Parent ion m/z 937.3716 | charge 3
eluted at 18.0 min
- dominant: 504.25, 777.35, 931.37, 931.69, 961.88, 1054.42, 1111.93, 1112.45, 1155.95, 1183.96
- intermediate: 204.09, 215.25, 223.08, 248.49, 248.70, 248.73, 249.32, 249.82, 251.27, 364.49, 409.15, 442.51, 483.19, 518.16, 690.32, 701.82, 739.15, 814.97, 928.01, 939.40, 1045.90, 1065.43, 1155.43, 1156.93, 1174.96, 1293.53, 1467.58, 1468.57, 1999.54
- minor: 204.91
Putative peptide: GSGGGQGSN[Deamidated]GQGSSSHSSGGNQC[Carbamidomethyl]SGEGQGSR - 0.90
PTMs: deamidation on N9 and carbamidomethylation on C23; Elemental formula: C101H160N42O51S; Calculated mass: 2809.0938 Da; Matched intensity: 58%; Bond coverage: 10 of 30; Measured neutral mass: 2809.093 Da; Stretches of unproven order: G1-Q6, G7-S8, G10-Q11, G12-H16, G19-N21, Q22-C23, G25-E26, G27-R31
Peak assignments: 483.19 [b7-18]; 504.25 [y5]; 690.32 [y7]; 777.35 [y8]; 931.37 [parent-18^3]; 931.69 [parent-17^3]; 961.88 [y20^2]; 1045.90 [y22-17^2]; 1054.42 [y22^2]; 1065.43 [y10]; 1111.93 [y23^2]; 1174.96 [y25-18^2]; 1183.96 [y25^2]; 1293.53 [y13]; 1467.58 [y15]

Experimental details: Organism: Homo sapiens. Recorded for this sample: material: cells; genotype: EGFR Y998A; treatment: EGF; extract: EGFR immunoprecipitate; method: AP-MS, Q Exactive. The protease here was trypsin. These are HCD spectra.